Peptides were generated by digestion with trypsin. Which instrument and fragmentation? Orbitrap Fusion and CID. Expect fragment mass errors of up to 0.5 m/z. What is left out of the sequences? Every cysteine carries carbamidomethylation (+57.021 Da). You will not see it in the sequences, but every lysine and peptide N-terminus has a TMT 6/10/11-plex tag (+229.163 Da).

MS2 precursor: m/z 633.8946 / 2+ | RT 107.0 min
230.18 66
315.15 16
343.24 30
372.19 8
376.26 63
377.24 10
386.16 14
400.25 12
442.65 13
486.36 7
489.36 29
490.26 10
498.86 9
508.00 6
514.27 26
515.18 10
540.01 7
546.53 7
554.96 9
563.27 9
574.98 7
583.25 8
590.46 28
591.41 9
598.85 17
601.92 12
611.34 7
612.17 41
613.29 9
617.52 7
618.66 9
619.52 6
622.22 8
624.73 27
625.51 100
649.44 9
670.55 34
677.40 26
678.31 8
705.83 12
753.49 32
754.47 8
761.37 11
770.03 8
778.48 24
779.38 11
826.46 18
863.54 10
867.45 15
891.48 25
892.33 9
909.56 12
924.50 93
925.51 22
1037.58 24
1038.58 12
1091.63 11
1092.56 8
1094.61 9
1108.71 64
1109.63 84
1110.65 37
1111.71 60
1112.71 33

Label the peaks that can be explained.
m/z 376.26: y1
m/z 489.36: y2
m/z 590.46: y3
m/z 753.49: y4
m/z 867.45: y5
m/z 924.50: y6
m/z 343.24: b1
m/z 400.25: b2
m/z 514.27: b3
m/z 677.40: b4
m/z 778.48: b5
m/z 891.48: b6
m/z 761.37: b5-17
m/z 315.15: a1
m/z 372.19: a2
m/z 486.36: a3
m/z 863.54: a6
m/z 490.26: y2 M+1
m/z 515.18: b3 M+1
m/z 591.41: y3 M+1
m/z 678.31: b4 M+1
m/z 754.47: y4 M+1
m/z 779.38: b5 M+1
m/z 892.33: b6 M+1
m/z 925.51: y6 M+1

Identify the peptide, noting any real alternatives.
* LGNYTLK (0.99)

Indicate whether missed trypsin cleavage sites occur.
No missed cleavages.

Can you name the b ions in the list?
b1, b2, b3, b4, b5 and b6.

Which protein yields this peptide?
Structural maintenance of chromosomes flexible hinge domain-containing protein 1 (SMCHD1, A6NHR9), residues 785 to 791.

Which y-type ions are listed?
y1, y2, y3, y4, y5 and y6.